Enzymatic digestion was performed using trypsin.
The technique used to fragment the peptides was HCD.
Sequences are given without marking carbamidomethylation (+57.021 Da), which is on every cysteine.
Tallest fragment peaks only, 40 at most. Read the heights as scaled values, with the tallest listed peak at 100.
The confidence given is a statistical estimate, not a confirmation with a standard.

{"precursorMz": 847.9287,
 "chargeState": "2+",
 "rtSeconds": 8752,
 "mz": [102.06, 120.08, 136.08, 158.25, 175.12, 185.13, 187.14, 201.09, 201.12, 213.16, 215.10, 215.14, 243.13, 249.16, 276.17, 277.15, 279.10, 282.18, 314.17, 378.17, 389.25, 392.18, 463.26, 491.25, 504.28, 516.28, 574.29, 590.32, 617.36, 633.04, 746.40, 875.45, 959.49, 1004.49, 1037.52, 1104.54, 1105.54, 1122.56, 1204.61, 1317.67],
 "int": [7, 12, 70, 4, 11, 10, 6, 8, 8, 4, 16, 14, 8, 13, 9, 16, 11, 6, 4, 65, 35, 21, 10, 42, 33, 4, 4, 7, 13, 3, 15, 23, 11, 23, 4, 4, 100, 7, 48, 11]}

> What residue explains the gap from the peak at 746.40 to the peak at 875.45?
Here the gap is 129.05, a match for glutamate (E) with its residue mass of 129.04.

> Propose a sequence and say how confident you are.
VDYLVTEEEIN[Deamidated]LTR
Est. probability: 99%
Next best: none in contention

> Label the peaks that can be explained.
m/z 1105.54: y9
m/z 136.08: Y immonium
m/z 378.17: b3
m/z 1204.61: y10
m/z 491.25: b4
m/z 389.25: y3
m/z 504.28: y4
m/z 875.45: y7
m/z 1004.49: y8
m/z 392.18: internal-DYL
m/z 277.15: internal-YL
m/z 215.10: b2
m/z 746.40: y6
m/z 215.14: internal-LT
m/z 617.36: y5
m/z 249.16: internal-YL-CO
m/z 175.12: y1
m/z 279.10: internal-DY
m/z 463.26: a4
m/z 276.17: y2
m/z 201.12: internal-VT
m/z 243.13: internal-EI
m/z 102.06: E immonium
m/z 590.32: b5
m/z 187.14: internal-LT-CO
m/z 213.16: internal-LV